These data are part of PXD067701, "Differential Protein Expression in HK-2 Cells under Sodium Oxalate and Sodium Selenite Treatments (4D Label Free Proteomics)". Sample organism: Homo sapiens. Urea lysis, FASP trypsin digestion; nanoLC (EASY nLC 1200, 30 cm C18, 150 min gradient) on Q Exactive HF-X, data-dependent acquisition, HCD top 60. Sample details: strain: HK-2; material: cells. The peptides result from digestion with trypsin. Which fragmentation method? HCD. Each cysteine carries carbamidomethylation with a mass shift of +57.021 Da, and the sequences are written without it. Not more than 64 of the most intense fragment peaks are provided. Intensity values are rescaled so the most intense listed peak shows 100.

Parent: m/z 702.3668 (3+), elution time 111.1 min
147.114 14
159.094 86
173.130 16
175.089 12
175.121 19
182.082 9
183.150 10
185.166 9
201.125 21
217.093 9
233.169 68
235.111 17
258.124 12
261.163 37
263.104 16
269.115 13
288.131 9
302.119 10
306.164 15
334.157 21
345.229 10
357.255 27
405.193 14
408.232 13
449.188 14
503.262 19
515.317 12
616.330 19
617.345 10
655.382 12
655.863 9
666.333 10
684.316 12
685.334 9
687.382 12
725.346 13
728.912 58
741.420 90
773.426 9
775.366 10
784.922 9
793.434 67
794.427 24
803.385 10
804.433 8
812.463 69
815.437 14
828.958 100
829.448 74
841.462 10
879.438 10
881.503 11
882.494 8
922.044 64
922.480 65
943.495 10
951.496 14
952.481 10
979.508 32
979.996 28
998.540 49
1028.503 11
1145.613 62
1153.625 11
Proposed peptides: {"FDWAEFRPIQQALAQER": "99%"}
Modified residues: none
Molecular formula: C96H141N27O27
Precursor error: +14.0 ppm
Explained intensity: 32%
Protein's organism: Homo sapiens
Precursor neutral mass: 2104.079 Da
Specificity: one end was not made by the enzyme
Labelled peaks: [(159.094, "immonium W"), (175.121, "y1"), (235.111, "a2"), (263.104, "b2"), (408.232, "y7²⁺"), (449.188, "b3"), (503.262, "y4"), (655.382, "y11²⁺"), (687.382, "y6"), (728.912, "y12²⁺"), (784.922, "y13-NH3²⁺"), (793.434, "y13²⁺"), (815.437, "y7"), (828.958, "y14²⁺"), (943.495, "y8"), (979.508, "y16²⁺"), (1153.625, "y10")]